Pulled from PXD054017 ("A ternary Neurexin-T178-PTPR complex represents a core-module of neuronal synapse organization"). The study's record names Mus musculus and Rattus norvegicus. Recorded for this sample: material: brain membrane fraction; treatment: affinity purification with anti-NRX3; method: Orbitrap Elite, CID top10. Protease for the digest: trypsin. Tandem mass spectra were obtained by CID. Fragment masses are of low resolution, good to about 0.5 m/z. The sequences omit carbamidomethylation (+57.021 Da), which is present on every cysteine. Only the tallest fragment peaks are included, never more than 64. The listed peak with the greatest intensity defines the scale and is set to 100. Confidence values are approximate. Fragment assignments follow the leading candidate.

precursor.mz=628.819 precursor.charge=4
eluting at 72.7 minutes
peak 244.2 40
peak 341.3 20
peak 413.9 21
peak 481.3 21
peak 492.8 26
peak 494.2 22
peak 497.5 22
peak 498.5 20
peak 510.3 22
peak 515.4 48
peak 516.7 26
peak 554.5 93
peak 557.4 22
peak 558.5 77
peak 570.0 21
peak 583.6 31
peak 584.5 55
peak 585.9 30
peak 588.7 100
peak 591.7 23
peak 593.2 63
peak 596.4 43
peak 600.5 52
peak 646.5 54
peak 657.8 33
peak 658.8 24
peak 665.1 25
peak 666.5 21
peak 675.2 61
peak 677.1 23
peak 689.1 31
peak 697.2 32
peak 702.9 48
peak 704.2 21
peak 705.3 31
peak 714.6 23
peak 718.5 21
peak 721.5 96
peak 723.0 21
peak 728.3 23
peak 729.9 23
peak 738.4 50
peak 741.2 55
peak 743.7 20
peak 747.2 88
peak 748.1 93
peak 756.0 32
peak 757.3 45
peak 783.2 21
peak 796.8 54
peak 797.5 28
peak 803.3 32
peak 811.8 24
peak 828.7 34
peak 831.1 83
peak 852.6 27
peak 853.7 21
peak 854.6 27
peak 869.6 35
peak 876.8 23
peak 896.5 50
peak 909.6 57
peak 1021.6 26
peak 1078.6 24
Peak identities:
244.2  y2
558.5  y5
721.5  y6
852.6  y7
909.6  y8
741.2  y14^2+
584.5  b5
869.6  b8
646.5  b12^2+
702.9  b13^2+
831.1  b16^2+
896.5  b17^2+
1021.6  b19^2+
1078.6  b20^2+
666.5  y13-H2O^2+
738.4  b14^2+ or b7-H2O
Plausible peptides:
#1 NLDLKGDLYMAGLAQGMYSNLPK	0.99
Modifications: none; Monoisotopic mass: 2511.2502 Da